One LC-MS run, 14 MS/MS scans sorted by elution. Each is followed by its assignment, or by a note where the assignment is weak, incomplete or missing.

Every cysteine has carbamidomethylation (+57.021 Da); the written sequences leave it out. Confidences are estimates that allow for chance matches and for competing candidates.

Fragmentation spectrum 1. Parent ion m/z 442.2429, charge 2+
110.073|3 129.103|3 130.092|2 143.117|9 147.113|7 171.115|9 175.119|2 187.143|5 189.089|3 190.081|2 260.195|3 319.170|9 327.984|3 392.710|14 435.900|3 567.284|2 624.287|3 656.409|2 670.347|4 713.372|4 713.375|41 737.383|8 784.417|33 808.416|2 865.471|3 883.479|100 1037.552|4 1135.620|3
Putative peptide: VAGCHVIK, probability 60%
Precursor neutral mass: 882.471 Da
Assignments: 147.113 -> y1 | 260.195 -> y2 | 713.375 -> y6 | 784.417 -> y7 | 392.710 -> y7^2+ | 171.115 -> b2 | 624.287 -> b6 | 737.383 -> b7 | 129.103 -> y1-18 | 143.117 -> a2 | 883.479 -> precursor | 110.073 -> Imm-H

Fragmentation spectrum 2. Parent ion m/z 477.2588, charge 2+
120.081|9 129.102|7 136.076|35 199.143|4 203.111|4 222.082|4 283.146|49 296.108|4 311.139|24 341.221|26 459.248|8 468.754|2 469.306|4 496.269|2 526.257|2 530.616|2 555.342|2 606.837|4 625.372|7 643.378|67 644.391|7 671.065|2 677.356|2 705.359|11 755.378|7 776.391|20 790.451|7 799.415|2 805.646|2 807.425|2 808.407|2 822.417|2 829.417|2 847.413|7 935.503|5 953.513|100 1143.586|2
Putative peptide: YFSSKPPK, probability 75%
Precursor neutral mass: 952.503 Da
Assignments: 341.221 -> y3 | 469.306 -> y4 | 643.378 -> y6 | 790.451 -> y7 | 311.139 -> b2 | 129.102 -> y1-18 | 625.372 -> y6-18 | 283.146 -> a2 | 468.754 -> precursor-17^2+ | 953.513 -> precursor | 120.081 -> Imm-F | 136.076 -> Imm-Y

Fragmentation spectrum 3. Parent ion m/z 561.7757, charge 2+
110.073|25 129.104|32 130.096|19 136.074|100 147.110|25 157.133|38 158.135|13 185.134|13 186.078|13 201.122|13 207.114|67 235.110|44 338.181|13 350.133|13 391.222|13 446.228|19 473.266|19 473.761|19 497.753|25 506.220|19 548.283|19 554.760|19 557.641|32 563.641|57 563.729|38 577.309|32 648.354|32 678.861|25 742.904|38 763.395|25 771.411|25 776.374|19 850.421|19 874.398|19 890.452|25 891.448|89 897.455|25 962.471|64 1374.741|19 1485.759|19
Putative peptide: not identified
Precursor neutral mass: 1121.537 Da

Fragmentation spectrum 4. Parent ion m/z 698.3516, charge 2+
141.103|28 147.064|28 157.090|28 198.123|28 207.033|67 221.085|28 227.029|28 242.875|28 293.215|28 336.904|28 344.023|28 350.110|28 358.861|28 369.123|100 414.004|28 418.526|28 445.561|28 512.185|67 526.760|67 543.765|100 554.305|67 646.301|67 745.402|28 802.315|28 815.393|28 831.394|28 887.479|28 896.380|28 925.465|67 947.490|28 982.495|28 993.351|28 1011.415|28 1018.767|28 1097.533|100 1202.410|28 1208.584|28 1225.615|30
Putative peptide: GLGADEDALHNRK, probability 70%
Precursor neutral mass: 1394.689 Da
Assignments: 554.305 -> y4 | 982.495 -> y8 | 1097.533 -> y9 | 1225.615 -> y11 | 1208.584 -> y11-17

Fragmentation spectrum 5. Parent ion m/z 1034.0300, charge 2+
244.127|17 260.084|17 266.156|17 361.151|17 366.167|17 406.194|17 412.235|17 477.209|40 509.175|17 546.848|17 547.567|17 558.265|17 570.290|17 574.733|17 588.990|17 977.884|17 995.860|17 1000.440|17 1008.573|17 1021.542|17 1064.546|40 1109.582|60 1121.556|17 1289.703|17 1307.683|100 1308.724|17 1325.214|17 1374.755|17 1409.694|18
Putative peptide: NQYAPSVPTPSVQQPQTPK, probability 50%
Precursor neutral mass: 2066.045 Da
Assignments: 1109.582 -> y10 | 1307.683 -> y12 | 477.209 -> b4 | 1289.703 -> y12-18

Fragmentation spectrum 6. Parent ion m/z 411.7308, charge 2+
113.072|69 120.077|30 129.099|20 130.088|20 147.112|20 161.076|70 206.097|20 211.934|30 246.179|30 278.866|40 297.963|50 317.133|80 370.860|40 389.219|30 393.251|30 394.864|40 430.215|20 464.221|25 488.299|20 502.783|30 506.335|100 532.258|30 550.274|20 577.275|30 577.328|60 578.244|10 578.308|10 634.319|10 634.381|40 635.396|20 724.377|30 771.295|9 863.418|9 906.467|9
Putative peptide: NMAIFVK, probability 35%
Precursor neutral mass: 821.447 Da
Assignments: 147.112 -> y1 | 246.179 -> y2 | 393.251 -> y3 | 506.335 -> y4 | 317.133 -> b3 | 430.215 -> b4 | 577.275 -> b5 | 130.088 -> y1-17

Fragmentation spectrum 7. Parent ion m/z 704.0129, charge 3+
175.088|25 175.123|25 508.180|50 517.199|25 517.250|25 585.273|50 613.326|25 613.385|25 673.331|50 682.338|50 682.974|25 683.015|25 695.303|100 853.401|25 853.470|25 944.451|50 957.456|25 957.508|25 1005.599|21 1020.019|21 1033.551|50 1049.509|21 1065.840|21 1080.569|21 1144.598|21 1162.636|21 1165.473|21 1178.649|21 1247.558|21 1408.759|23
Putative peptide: unidentified
Precursor neutral mass: 2109.017 Da

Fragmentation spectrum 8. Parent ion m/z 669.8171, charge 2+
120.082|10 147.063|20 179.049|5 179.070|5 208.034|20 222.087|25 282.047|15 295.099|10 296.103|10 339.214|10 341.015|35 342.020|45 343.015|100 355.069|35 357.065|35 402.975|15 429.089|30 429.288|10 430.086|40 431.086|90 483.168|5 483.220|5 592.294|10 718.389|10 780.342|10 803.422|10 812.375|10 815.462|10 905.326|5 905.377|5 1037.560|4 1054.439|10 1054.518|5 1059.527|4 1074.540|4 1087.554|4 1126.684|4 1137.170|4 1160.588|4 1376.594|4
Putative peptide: none found
Precursor neutral mass: 1337.620 Da

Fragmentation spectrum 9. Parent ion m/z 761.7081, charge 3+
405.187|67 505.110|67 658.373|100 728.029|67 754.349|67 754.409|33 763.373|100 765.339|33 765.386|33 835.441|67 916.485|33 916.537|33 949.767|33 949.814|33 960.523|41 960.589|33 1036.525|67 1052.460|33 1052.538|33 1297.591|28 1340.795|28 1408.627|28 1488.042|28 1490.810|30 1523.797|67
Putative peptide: not identified
Precursor neutral mass: 2282.102 Da

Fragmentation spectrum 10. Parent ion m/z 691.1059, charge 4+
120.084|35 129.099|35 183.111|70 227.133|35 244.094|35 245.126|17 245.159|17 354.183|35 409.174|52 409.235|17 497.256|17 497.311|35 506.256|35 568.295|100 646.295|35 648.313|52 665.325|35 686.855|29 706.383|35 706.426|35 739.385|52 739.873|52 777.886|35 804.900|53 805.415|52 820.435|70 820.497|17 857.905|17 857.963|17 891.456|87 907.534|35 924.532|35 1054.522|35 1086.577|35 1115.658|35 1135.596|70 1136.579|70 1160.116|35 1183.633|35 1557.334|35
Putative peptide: QVSEETTSARPIPVMPFANPDHLPK, probability 60%
Precursor neutral mass: 2760.394 Da
Assignments: 706.383 -> y6 | 820.435 -> y7 | 891.456 -> y8 | 1135.596 -> y10 | 568.295 -> y10^2+ | 1086.577 -> y20-17^2+ | 739.385 -> b14-18^2+ | 739.873 -> b14-17^2+ | 804.900 -> b15-18^2+ | 686.855 -> precursor-17^4+ | 120.084 -> Imm-F

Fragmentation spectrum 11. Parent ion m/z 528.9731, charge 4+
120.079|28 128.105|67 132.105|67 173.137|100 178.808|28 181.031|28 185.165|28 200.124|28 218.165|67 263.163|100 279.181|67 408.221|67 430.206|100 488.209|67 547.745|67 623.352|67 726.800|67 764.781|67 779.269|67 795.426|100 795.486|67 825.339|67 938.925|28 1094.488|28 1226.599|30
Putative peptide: none found
Precursor neutral mass: 2111.863 Da

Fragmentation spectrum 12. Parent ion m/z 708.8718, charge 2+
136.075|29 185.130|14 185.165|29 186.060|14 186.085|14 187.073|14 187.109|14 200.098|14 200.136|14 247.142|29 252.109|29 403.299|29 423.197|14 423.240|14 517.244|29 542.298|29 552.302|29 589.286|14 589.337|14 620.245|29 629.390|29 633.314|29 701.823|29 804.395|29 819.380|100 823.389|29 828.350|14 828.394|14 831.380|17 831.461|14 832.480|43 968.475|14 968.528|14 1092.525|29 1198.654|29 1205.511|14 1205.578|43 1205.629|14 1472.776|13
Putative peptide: no confident match
Precursor neutral mass: 1415.729 Da

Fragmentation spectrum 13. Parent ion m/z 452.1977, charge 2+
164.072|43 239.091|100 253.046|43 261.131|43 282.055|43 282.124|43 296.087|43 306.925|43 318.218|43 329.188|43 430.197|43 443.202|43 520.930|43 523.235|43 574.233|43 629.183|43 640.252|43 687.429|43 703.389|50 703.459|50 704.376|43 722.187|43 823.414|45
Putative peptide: no peptide assigned
Precursor neutral mass: 902.381 Da

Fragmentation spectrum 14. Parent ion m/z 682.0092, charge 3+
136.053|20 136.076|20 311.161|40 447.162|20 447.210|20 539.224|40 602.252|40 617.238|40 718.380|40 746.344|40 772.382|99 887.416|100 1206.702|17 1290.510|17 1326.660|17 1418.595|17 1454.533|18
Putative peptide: TSSLVEELGQIDYIFSDK, probability 60%
Precursor neutral mass: 2043.006 Da
Assignments: 772.382 -> y6 | 887.416 -> y7 | 746.344 -> b7 | 136.076 -> Imm-Y

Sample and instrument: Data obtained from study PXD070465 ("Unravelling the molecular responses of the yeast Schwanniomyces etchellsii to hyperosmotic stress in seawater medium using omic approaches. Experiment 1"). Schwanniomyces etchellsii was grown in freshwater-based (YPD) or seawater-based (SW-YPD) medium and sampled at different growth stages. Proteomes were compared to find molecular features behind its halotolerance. The sample: organism: Schwanniomyces etchellsii; strain: CECT 11406; material: yeast cells. The proteins were cleaved with trypsin. The data come from TripleTOF 6600+.